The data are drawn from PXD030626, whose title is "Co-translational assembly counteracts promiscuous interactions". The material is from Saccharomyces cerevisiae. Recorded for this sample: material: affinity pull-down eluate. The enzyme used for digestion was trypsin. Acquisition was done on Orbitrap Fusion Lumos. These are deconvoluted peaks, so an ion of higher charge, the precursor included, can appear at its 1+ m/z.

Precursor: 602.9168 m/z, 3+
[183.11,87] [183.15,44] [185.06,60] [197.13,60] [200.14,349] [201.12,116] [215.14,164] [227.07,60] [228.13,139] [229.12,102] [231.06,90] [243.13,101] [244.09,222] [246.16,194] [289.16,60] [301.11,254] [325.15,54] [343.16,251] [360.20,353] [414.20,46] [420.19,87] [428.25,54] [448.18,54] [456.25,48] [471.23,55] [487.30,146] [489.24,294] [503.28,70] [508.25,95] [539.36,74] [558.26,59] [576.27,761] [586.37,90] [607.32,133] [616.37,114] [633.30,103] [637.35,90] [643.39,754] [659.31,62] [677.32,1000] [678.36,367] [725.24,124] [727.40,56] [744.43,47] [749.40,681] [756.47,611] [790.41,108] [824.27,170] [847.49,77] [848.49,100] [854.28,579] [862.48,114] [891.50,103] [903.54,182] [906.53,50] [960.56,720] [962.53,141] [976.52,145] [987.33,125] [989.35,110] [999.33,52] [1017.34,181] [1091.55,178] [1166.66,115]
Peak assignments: 289.16 y2; 360.20 y3; 471.23 y4-18; 489.24 y4; 558.26 y5-18; 576.27 y5; 659.31 y6-18; 677.32 y6; 725.24 b6; 790.41 y7; 854.28 b7; 989.35 a8; 999.33 b8-18; 1017.34 b8
Call: DDISIQEYLTSEANR, carrying an iron(III) ion in place of three protons (+52.911 Da) at an undetermined site (strong)
Measured neutral mass: 1805.729 Da